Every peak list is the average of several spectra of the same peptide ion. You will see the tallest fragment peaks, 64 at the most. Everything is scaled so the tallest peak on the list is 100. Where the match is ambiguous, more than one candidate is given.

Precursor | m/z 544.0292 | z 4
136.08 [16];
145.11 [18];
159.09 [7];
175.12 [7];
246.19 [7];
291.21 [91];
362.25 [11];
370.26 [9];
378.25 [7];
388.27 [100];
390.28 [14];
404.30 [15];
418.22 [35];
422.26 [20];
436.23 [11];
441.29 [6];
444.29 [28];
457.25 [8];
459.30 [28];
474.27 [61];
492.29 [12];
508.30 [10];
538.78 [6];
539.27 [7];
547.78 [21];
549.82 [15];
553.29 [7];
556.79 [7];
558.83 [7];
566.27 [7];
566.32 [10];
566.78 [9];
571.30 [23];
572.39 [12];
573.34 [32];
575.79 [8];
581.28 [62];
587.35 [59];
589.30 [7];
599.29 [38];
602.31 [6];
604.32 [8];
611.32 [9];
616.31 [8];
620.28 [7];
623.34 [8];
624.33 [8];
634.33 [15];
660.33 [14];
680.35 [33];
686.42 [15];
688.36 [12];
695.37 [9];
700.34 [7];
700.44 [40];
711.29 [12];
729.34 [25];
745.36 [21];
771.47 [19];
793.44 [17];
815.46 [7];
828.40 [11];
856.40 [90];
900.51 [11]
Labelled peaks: cleaved tag (145.11); y1 (175.12); b9-H2O++ (547.78); b9++ (556.79); y4 (566.32); b10-H2O++ (616.31); y5 (680.35); y6 (793.44)
Candidate: (itraq4)-LVAC(cam)NHTATHMLNFMLR
Reliability: very likely
PTMs: an iTRAQ 4-plex tag on the N-terminus and carbamidomethylation on C4; Calculated monoisotopic mass: 2172.0876 Da; Share of listed intensity explained: 9%; Bonds covered: 5 of 16; Order not shown by the fragments: L1-T9, H10-M11, F14-L16

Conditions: The sample comes from Plasmodium falciparum. Fragmentation was done with HCD.